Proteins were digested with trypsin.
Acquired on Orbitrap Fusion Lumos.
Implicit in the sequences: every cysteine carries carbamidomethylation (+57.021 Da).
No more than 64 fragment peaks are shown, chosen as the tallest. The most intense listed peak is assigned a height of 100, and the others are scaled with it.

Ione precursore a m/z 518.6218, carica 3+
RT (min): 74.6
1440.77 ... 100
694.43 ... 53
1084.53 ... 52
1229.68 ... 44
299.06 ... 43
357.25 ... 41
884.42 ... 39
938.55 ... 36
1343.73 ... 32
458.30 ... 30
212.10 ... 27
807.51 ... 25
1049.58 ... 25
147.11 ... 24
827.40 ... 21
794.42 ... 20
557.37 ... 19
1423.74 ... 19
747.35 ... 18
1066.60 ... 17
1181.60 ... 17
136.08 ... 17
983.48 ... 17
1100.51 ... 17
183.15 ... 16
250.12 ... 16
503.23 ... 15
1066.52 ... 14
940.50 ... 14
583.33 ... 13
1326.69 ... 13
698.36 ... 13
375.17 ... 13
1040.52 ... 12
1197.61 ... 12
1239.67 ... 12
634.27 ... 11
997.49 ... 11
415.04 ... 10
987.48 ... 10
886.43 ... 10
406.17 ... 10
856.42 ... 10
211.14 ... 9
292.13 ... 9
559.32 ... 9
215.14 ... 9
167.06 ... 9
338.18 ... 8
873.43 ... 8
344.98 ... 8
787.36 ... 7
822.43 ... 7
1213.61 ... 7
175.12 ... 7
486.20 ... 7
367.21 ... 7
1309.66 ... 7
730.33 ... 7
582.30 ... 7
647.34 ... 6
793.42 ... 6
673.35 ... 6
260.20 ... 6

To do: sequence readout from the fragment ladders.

The precursor at m/z 518.6218, charge 3+, has a neutral mass of 1552.844 Da.

y series from the C-terminal end, starting value H2O + H+ (19.018):
y1 147.11: +128.09 = K
y2 260.20: +113.09 = L/I
y3 357.25: +97.05 = P
y4 458.30: +101.05 = T
y5 557.37: +99.07 = V
y6 694.43: +137.06 = H
y7 807.51: +113.08 = L/I
y8 938.55: +131.04 = M
y10 1229.68: +291.13 = a gap that may be Q + Y (this step gives no order)
y11 1343.73: +114.05 = N
y12 1440.77: +97.04 = P
Whole peptide (MH+) minus the last y ion: 113.08 = L/I

With a proton (1.007) as the starting point, the b ladder from the N-terminus reads:
b2 211.14: +210.13 = a gap that may be L/I + P (this step gives no order)
b(n) 747.35: +536.21 = an unresolved gap
b(n) 997.49: +250.14 = a gap that may be H + L/I (this step gives no order)
b(n) 1197.61: +200.12 = a gap that may be L/I + S, or T + V (this step gives no order)
Step from the last b ion to MH+ less water: 338.23 = an unresolved gap

Result: LPN[gap 291.13]MLHVTPLK, incomplete where a mass is shown. L = Leu or Ile.

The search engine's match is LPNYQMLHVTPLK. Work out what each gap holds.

YQ weighs 291.122, for the gap of 291.13.
The peptide's calculated mass is 1552.844 Da.

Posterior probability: 99%
Fragment assignments: 136.08 -> Imm-Y, 147.11 -> y1, 183.15 -> a2, 211.14 -> b2, 212.10 -> PN internal, 260.20 -> y2, 292.13 -> YQ internal, 338.18 -> HVT internal, 357.25 -> y3, 375.17 -> PNY internal, 406.17 -> NYQ internal, 458.30 -> y4, 503.23 -> PNYQ internal, 557.37 -> y5, 634.27 -> PNYQM internal, 694.43 -> y6, 730.33 -> b6-NH3, 747.35 -> b6, 807.51 -> y7, 938.55 -> y8, 997.49 -> b8, 1049.58 -> y9-NH3, 1197.61 -> b10, 1229.68 -> y10, 1326.69 -> y11-NH3, 1343.73 -> y11, 1423.74 -> y12-NH3, 1440.77 -> y12